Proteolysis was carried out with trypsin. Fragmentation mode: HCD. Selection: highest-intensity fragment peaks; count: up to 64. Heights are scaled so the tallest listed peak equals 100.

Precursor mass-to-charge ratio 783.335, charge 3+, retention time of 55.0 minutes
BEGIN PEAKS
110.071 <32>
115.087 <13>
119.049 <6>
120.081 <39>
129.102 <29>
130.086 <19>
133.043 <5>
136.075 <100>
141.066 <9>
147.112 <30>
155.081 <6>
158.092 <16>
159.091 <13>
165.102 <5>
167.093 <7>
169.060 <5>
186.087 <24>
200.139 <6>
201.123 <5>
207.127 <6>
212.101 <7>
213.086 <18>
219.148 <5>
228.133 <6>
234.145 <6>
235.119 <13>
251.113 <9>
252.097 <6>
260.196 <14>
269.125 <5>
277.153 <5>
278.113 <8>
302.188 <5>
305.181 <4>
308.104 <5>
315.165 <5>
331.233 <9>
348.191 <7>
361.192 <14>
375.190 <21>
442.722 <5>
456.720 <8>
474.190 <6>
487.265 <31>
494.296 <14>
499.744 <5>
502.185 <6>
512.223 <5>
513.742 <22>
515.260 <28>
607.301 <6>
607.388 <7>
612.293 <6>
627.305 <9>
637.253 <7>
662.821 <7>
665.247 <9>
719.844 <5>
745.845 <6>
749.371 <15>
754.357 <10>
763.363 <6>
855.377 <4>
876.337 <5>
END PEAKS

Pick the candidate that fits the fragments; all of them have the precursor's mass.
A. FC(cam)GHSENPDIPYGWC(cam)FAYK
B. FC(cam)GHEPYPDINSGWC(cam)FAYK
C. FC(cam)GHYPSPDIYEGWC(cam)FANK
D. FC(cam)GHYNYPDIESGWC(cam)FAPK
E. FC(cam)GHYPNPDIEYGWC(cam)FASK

Choice E (FC(cam)GHYPNPDIEYGWC(cam)FASK).

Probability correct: 99%
Peak annotations:
mz,ion
136.075,immonium Y
120.081,immonium F
110.071,immonium H
147.112,y1
129.102,y1-H2O
130.086,y1-NH3
159.091,immonium W
665.247,b5
637.253,a5
502.185,b4
234.145,y2
474.190,a4
512.223,internal-HYPN
876.337,b7
133.043,immonium C(cam)
308.104,b2
305.181,y3
855.377,y7